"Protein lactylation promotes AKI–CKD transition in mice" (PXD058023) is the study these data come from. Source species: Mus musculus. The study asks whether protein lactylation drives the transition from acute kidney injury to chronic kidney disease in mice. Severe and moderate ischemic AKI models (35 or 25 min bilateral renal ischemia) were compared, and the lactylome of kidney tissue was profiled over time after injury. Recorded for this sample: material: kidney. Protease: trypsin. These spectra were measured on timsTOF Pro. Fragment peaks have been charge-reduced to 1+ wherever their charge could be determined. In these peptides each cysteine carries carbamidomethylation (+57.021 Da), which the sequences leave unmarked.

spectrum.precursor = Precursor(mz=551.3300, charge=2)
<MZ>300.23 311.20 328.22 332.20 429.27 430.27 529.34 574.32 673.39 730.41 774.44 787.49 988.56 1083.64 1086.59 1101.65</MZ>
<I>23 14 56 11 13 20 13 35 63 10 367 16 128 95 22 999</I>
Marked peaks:
1101.65  parent
774.44  y7
988.56  y8
673.39  y6
328.22  b2
574.32  y5
300.23  a2
311.20  b2-NH3
429.27  b3
332.20  y3
Assignment: IK(+86.04)TVELQGK (very likely)
Mods: hydroxyisobutyrylation on K2; Elemental formula: C49H88N12O16; Backbone bonds with an ion: 5 of 8; Order taken from the database: E5-L6, Q7-K9